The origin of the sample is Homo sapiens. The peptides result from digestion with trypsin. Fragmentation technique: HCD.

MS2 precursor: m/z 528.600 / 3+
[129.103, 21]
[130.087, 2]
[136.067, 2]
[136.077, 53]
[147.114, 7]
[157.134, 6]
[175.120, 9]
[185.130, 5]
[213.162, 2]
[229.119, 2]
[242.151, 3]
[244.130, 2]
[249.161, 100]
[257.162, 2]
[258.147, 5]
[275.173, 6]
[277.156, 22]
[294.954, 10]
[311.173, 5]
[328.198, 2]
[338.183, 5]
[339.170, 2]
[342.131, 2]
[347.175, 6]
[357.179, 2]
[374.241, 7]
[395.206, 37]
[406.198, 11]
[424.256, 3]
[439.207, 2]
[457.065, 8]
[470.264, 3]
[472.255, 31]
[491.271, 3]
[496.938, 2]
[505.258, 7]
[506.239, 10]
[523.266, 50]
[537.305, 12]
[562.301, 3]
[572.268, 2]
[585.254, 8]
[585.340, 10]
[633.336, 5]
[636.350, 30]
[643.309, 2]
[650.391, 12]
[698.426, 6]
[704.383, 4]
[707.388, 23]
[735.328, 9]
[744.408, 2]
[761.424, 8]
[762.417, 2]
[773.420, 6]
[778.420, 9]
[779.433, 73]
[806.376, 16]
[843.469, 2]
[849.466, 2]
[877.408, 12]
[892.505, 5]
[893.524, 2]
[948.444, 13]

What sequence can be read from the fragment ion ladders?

The neutral mass of the precursor (m/z 528.600, 3+) is 1582.778 Da.

Stepping through the y ions from the C-terminus, beginning from water plus a proton (19.018):
y1 175.120: +156.102 = R
y2 338.183: +163.063 = Y
y3 395.206: +57.023 = G
y4 523.266: +128.060 = Q
y5 636.350: +113.084 = L/I
y6 707.388: +71.038 = A
y7 778.420: +71.032 = A
y8 849.466: +71.046 = A
From the last y ion to the intact peptide (MH+): 734.32 = residues left unassigned

Beginning at a proton (1.007), read the b ions from the N-terminus:
b ion 572.268: +571.261 = residues left unassigned
b ion 735.328: +163.060 = Y
b ion 806.376: +71.048 = A
b ion 877.408: +71.032 = A
b ion 948.444: +71.036 = A

Result: [571.261]YAAALQGYR, incomplete where a mass is shown. L stands for leucine or isoleucine, which have the same mass.

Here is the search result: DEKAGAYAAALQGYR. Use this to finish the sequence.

DEKAGA weighs 571.260, for the gap of 571.261.
Peptide mass: 1582.774 Da (calculated).

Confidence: confident
Labelled peaks:
m/z 136.077: immonium Y
m/z 523.266: y4
m/z 395.206: y3
m/z 636.350: y5
m/z 707.388: y6
m/z 806.376: b8
m/z 948.444: b10
m/z 877.408: b9
m/z 506.239: y4-NH3
m/z 778.420: y7
m/z 175.120: y1
m/z 735.328: b7
m/z 338.183: y2
m/z 439.207: b9++
m/z 849.466: y8
m/z 572.268: b6
m/z 257.162: int. KAG
m/z 328.198: int. KAGA